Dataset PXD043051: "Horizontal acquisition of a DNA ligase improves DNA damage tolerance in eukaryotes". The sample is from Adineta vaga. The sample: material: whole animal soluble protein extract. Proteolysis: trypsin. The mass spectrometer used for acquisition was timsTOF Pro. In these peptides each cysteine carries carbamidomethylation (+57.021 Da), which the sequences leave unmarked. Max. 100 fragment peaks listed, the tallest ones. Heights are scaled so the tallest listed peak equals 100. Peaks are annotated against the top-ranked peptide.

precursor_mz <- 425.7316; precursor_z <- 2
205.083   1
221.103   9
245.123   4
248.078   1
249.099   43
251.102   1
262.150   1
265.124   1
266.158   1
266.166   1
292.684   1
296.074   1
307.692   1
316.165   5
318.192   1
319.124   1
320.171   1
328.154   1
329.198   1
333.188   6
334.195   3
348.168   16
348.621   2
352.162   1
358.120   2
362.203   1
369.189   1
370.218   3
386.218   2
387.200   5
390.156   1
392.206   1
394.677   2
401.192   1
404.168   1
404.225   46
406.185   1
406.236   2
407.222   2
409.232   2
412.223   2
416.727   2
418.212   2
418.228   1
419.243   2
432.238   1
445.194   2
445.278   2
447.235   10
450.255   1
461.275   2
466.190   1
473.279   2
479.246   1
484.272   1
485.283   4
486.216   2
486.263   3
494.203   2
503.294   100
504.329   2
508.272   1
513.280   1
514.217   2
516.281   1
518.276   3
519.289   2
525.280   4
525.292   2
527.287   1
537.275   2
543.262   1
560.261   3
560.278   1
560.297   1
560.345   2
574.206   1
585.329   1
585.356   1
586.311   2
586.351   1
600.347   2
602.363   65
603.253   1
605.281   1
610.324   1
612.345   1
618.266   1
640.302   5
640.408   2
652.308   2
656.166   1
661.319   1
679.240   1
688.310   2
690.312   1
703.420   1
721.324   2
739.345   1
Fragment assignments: y2 (262.150) | y3 (333.188) | y4 (404.225) | y5 (503.294) | y6 (602.363) | y7++ (370.218) | b2 (249.099) | b3 (348.168) | b4 (447.235) | b5 (518.276) | y2-NH3 (245.123) | y3-NH3 (316.165) | y4-H2O (386.218) | y4-NH3 (387.200) | y5-H2O (485.283) | y5-NH3 (486.263) | y6-NH3 (585.329) | y6-H2O++ (292.684) | a2 (221.103) | a3 (320.171) | a4 (419.243) | precursor-H2O++ (416.727)
Potential peptides:
- [Glu->pyro-Glu]-EHVVAASR, probable, 90%
Elemental formula: C36H59N13O11
Calculated mass: 849.4457 Da
Mass error: +3.5 ppm
Share of listed intensity explained: 74%
Bond coverage: 6 of 7
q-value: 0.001
Measured neutral mass: 849.449 Da